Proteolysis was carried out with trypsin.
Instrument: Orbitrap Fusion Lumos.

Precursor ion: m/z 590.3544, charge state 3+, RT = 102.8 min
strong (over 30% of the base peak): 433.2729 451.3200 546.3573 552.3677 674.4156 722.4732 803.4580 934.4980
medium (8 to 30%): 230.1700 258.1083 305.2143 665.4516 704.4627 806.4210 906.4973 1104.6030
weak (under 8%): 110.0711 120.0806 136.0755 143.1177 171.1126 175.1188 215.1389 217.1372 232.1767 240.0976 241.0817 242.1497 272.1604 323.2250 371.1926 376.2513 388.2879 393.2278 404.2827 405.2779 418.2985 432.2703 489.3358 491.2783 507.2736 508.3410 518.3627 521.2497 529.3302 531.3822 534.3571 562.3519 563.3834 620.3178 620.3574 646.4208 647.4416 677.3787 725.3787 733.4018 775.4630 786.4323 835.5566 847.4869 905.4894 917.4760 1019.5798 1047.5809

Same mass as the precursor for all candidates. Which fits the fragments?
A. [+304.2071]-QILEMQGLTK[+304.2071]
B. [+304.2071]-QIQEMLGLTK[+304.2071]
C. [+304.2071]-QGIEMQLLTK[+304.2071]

B - [+304.2071]-QIQEMLGLTK[+304.2071]. Looking at matched b and y ions, we get 8 for A, 12 for B and 5 for C.

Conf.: confident, 99%
Identified fragments: 803.46 = b_4, 552.37 = y_2, 433.27 = b_1, 546.36 = b_2, 674.42 = b_3, 451.32 = y_1, 722.47 = y_4, 934.50 = b_5, 1104.60 = b_7, 305.21 = whole tag, 906.50 = a_5, 258.11 = internal-QE, 665.45 = y_3, 704.46 = y_4-H2O, 775.46 = a_4, 835.56 = y_5, 518.36 = a_2, 405.28 = a_1, 1047.58 = b_6, 242.15 = internal-IQ, 786.43 = b_4-NH3, 143.12 = internal-LG-CO, 529.33 = b_2-NH3, 534.36 = y_2-H2O, 371.19 = internal-IQE, 647.44 = y_3-H2O, 240.10 = internal-QE-H2O, 171.11 = internal-LG, 917.48 = b_5-NH3, 272.16 = internal-GLT, 646.42 = a_3, 215.14 = internal-LT